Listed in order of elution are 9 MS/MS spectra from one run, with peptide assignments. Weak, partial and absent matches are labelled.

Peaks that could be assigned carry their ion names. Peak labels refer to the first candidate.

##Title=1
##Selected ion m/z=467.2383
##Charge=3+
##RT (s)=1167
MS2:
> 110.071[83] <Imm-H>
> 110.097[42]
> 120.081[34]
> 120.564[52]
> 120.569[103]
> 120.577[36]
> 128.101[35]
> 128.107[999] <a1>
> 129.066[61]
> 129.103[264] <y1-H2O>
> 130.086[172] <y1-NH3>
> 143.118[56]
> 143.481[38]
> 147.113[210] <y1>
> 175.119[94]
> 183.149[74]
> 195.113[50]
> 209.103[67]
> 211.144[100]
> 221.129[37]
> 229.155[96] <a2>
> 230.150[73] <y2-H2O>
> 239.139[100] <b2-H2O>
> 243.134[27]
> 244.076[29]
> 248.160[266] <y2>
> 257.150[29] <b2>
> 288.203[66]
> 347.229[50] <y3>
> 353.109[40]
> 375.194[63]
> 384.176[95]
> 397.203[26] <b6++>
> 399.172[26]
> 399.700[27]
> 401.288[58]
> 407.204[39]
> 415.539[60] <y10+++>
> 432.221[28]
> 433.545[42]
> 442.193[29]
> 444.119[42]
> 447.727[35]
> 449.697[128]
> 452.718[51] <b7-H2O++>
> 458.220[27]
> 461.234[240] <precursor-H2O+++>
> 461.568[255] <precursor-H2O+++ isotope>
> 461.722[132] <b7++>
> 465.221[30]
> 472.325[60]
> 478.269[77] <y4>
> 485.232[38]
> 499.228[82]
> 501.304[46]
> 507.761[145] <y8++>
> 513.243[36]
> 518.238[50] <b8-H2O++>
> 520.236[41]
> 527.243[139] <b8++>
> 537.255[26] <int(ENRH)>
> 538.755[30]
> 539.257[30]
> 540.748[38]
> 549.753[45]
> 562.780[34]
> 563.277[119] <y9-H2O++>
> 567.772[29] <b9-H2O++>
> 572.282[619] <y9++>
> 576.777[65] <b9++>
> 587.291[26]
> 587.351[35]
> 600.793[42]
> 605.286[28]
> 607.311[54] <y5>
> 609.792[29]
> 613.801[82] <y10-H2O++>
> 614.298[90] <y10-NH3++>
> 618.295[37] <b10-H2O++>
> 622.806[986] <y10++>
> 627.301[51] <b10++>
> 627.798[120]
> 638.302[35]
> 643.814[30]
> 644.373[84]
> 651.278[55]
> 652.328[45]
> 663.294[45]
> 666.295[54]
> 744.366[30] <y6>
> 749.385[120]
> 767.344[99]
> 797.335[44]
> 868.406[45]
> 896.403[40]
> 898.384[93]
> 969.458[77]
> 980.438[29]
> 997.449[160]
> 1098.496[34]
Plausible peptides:
* (+42.01)-LTENRHEMVTK, probability 85%
Modified residues: acetylation on the N-terminus
Formula: C58H98N18O20S
Protein: Condensin complex subunit capg-1 (capg-1, G5EFJ4)
Residues: 910-920

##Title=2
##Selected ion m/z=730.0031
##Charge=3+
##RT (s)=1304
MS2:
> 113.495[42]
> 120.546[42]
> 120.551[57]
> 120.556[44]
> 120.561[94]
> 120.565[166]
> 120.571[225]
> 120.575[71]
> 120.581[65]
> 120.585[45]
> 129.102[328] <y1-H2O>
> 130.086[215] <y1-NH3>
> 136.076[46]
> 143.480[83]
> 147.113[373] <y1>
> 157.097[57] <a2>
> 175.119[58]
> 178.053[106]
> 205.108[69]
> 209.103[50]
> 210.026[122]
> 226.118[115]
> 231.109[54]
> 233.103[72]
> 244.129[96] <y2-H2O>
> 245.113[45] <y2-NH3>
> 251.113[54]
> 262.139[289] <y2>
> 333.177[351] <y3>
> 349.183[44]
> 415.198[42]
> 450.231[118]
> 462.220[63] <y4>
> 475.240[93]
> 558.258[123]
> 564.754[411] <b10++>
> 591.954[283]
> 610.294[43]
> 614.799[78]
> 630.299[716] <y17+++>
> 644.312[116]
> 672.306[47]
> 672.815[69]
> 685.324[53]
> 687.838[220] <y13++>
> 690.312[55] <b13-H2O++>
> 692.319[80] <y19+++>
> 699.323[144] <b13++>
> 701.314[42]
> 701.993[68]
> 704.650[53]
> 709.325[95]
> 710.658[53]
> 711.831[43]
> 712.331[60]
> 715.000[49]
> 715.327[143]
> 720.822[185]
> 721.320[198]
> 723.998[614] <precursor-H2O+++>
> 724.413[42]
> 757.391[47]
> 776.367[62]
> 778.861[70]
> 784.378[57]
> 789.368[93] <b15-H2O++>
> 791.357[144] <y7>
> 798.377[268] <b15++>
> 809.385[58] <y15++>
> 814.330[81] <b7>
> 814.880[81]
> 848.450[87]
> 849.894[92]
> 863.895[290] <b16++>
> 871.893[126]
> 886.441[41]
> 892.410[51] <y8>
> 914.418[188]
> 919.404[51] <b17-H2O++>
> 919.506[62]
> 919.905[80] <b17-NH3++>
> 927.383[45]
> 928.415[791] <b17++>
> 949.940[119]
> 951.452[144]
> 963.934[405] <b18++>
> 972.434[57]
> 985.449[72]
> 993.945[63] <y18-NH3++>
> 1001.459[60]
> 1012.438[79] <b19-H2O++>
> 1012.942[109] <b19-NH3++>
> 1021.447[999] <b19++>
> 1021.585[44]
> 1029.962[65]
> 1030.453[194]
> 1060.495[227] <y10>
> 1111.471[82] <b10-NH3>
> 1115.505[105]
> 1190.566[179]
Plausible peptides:
* (+42.01)-AADDRNETGRPATPTMEADK, probability 50%

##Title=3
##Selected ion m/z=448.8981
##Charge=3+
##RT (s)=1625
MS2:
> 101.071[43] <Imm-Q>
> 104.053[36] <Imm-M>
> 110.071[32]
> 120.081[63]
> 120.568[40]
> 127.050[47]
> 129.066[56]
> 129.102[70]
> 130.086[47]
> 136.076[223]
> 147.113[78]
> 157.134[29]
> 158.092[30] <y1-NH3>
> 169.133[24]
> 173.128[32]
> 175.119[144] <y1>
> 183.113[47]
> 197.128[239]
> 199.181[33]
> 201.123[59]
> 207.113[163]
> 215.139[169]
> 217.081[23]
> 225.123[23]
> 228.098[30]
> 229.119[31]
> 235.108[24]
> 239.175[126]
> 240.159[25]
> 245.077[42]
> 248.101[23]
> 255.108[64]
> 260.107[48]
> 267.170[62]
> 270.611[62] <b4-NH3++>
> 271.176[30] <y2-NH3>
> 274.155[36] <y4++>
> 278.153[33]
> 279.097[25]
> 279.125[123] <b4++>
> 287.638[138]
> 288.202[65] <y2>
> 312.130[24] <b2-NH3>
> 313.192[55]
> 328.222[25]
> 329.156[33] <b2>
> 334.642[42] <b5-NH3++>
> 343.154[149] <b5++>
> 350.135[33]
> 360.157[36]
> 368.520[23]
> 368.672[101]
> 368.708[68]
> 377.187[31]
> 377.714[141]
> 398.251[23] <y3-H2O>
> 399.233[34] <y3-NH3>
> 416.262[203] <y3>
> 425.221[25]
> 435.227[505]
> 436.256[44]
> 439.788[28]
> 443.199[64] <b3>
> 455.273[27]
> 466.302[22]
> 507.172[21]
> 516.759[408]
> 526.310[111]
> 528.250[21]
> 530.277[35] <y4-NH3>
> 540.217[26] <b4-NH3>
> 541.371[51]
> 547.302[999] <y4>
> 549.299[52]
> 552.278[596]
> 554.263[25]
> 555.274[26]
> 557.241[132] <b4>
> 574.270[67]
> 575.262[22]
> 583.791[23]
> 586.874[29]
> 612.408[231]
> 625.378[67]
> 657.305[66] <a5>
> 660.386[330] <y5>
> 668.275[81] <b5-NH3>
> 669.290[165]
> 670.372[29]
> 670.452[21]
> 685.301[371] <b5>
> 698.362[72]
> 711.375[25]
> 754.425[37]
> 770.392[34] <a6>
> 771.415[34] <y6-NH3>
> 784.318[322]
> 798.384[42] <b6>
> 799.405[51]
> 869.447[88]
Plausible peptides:
* (+57.02)-DRNNQIMQLR, probability 50%
* D(+57.02)RNNQIMQLR, probability 20%

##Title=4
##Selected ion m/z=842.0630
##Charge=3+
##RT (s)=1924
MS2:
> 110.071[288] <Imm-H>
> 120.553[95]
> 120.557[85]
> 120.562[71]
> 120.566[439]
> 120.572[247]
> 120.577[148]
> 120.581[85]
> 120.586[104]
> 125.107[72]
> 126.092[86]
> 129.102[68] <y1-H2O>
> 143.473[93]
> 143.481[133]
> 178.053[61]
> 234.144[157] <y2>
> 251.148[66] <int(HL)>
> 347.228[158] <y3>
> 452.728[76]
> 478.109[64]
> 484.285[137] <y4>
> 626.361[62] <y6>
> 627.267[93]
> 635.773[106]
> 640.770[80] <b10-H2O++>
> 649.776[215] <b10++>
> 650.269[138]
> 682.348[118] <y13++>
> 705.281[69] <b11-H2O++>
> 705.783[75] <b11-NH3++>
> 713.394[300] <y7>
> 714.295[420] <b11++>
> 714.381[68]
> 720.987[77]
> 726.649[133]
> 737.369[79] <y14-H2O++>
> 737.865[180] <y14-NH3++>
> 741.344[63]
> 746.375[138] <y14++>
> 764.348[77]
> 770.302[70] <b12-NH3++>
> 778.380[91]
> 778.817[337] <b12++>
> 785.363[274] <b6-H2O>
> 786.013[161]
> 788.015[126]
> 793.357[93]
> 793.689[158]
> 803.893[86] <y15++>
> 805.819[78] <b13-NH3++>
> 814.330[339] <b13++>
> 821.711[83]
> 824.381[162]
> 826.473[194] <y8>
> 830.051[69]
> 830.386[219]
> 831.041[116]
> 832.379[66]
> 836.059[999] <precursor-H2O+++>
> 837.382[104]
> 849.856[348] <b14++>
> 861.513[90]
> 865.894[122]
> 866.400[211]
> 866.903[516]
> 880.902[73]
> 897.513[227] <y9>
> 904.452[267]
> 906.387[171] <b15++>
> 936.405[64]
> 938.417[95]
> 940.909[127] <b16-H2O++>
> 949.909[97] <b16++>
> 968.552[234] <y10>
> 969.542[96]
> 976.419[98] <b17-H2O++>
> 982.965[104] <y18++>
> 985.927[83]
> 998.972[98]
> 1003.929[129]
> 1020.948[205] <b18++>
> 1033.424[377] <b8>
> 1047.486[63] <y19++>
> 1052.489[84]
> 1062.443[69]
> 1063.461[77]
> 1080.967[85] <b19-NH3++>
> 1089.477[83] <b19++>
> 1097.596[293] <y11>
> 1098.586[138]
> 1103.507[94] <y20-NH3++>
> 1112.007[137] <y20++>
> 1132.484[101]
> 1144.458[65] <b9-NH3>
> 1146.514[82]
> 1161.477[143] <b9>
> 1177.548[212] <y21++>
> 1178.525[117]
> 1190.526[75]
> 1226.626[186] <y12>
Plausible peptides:
* (+42.01)-KMEESRDDQHEEAALSAAHLSK, probability 75%
* K(+42.01)MEESRDDQHEEAALSAAHLSK, probability 5%
Protein: Mitotic chromosome and X-chromosome-associated protein mix-1 (mix-1, Q09591)
Residues: 284-305

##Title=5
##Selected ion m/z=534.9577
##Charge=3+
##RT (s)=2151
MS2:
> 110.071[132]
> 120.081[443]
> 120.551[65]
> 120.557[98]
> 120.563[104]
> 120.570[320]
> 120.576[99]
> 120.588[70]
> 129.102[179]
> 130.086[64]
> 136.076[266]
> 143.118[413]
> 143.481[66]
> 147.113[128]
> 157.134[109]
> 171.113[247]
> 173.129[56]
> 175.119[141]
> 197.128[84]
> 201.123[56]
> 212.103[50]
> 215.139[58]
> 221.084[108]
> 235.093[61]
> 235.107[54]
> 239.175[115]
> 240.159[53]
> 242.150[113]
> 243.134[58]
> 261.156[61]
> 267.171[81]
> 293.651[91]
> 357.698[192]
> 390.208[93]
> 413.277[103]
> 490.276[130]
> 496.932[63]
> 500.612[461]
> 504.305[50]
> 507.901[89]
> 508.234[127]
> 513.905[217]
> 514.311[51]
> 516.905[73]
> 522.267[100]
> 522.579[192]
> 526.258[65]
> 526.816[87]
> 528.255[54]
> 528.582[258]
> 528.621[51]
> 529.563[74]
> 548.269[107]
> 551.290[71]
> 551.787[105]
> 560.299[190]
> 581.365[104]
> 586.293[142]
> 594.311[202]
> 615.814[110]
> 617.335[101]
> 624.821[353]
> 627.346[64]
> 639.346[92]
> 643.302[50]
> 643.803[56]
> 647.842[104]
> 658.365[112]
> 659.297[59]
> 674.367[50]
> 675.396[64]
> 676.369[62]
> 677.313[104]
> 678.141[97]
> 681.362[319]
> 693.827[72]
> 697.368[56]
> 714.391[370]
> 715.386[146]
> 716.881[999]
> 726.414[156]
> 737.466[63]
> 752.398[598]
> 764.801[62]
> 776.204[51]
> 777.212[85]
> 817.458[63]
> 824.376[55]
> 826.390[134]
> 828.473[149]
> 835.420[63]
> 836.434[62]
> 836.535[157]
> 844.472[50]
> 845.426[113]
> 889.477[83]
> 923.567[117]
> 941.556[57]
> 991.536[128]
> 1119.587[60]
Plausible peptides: none found

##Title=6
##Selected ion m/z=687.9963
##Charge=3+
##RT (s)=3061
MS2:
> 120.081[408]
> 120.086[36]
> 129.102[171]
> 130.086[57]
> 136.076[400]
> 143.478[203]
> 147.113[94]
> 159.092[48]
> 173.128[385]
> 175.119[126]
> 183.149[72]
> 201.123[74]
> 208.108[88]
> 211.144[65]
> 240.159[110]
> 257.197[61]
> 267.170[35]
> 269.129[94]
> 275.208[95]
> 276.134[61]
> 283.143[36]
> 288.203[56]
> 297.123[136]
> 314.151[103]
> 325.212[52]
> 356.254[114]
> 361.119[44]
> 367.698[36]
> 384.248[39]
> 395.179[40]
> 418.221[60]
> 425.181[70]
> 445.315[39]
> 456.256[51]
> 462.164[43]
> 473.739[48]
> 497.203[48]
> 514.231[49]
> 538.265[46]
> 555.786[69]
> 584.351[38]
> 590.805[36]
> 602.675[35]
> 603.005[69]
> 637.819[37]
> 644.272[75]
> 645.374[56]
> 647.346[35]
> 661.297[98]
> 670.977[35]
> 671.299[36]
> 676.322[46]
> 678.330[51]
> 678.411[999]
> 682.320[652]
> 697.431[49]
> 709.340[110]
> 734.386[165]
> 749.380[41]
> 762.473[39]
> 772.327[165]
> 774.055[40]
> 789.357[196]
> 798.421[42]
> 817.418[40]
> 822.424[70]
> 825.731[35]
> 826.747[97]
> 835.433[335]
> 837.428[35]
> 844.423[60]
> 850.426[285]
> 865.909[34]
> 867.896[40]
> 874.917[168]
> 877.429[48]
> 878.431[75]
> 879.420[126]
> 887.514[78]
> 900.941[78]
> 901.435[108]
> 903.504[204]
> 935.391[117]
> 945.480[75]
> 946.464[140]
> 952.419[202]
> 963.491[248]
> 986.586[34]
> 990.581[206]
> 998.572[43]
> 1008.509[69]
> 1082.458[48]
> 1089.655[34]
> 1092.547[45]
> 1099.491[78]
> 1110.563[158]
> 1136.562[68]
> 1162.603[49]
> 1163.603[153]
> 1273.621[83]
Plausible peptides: no confident match

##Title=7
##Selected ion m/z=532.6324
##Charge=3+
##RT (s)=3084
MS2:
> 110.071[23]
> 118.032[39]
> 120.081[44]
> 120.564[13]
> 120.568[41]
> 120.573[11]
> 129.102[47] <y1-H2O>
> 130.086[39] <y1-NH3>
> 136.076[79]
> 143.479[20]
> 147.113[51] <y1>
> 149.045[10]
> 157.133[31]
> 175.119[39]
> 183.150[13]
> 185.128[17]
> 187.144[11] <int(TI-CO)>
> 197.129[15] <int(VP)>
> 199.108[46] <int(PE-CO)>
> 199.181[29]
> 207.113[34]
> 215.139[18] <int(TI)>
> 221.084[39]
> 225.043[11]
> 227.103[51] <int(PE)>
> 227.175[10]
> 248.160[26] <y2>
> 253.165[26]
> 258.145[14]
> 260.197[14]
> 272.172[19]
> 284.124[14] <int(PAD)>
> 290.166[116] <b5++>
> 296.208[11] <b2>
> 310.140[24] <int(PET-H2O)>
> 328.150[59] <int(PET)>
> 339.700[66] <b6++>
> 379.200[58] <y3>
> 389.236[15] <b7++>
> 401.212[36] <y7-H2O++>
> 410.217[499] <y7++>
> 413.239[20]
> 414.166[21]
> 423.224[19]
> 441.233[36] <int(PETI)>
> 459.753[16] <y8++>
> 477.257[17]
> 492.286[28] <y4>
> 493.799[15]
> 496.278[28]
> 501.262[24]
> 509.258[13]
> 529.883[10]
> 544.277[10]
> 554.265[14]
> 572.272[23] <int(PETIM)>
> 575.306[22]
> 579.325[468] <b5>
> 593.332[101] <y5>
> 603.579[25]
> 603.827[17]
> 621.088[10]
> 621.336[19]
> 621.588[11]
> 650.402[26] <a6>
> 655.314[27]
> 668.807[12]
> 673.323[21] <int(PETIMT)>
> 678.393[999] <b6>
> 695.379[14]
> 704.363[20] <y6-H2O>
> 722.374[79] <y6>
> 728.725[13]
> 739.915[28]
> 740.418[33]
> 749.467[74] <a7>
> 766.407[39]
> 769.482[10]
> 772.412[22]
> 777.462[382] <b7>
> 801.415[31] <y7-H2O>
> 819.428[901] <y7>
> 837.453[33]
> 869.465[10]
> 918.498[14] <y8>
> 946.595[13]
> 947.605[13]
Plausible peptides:
* (+26.02)-IRPADVVPETIMTK, probability 80%

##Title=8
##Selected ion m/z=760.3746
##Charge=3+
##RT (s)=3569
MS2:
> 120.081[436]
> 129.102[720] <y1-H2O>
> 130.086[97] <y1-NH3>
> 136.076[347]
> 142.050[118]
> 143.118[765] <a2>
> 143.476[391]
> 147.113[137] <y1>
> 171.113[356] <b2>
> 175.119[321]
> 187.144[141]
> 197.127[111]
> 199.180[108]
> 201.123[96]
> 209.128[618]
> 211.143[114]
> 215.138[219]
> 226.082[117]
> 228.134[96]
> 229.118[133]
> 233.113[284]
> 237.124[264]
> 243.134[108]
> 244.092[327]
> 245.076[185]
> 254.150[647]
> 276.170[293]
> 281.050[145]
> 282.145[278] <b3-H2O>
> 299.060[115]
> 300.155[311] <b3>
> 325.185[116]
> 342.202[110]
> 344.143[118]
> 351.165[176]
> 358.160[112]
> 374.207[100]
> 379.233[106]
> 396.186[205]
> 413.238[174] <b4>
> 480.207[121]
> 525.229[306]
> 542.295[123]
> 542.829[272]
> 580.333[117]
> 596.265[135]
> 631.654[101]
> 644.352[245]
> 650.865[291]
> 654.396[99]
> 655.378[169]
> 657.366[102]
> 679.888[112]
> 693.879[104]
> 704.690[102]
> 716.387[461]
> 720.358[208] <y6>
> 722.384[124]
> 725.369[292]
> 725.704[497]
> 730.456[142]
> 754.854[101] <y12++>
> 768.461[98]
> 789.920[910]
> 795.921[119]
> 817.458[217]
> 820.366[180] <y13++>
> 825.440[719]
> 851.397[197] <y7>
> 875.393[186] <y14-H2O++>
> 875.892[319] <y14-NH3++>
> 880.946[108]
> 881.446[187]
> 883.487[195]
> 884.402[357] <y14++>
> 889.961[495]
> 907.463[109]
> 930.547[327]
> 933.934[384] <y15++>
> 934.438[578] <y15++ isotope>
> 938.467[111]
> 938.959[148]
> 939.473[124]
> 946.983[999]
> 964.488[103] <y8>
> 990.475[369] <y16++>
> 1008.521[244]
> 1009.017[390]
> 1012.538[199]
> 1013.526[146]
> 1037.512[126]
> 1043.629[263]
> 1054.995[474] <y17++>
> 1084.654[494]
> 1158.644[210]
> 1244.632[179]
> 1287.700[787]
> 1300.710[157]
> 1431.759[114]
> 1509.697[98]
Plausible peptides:
* AVELVQMDEDK(+57.02)LMEAMIEK, probability 20%
* AVELVQMDED(+57.02)KLMEAMIEK, probability 5%
* AVELVQMDE(+57.02)DKLMEAMIEK, probability 5%
* AVELVQMD(+57.02)EDKLMEAMIEK, probability 5%

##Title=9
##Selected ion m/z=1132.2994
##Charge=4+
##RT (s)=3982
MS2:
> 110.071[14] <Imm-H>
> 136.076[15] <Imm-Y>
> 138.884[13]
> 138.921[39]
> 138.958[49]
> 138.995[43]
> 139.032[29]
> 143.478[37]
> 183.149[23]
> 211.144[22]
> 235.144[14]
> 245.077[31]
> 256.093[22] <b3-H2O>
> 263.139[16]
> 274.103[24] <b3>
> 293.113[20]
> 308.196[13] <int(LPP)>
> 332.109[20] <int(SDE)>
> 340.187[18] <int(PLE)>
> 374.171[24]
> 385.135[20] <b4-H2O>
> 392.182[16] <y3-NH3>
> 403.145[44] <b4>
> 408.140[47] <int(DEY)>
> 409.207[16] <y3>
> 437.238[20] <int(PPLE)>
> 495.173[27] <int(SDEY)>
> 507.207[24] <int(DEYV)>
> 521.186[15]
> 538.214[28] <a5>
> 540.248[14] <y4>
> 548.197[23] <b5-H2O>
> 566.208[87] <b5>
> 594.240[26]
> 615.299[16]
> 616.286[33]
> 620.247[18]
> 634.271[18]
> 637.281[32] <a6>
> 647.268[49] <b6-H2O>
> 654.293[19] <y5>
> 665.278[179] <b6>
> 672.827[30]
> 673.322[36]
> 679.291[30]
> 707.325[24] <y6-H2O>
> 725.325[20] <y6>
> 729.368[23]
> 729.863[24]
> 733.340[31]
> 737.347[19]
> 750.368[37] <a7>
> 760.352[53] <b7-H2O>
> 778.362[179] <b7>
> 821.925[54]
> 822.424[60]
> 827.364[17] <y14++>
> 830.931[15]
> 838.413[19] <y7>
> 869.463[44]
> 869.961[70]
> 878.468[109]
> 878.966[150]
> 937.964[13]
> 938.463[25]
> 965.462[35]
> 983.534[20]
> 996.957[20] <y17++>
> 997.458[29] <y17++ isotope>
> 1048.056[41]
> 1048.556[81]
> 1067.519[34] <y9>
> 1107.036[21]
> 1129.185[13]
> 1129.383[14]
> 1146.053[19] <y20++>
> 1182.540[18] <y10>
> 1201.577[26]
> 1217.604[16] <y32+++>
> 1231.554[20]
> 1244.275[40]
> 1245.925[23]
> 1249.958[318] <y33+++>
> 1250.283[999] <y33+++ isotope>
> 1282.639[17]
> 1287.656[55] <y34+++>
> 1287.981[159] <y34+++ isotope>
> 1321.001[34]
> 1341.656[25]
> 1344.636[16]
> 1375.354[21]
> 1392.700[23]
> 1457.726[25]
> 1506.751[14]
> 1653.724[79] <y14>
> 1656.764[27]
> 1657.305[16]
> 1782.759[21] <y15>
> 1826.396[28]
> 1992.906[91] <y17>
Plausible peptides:
* ASDEYVLPPLEANDLDEHLIGKLPIEPNEMDQTLANMFDK at M+1, probability 60%
* ASDEYVLPPLEAN(+0.98)DLDEHLIGKLPIEPNEMDQTLANMFDK, probability 20%

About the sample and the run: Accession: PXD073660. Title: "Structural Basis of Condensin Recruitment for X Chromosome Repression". organism=Caenorhabditis elegans. Conditions of this sample: treatment: BS3 cross-linking; dose: 0.5 mM BS3; extract: in-gel trypsin digest of cross-linked bands. Protease used: trypsin. Instrument | Orbitrap Ascend.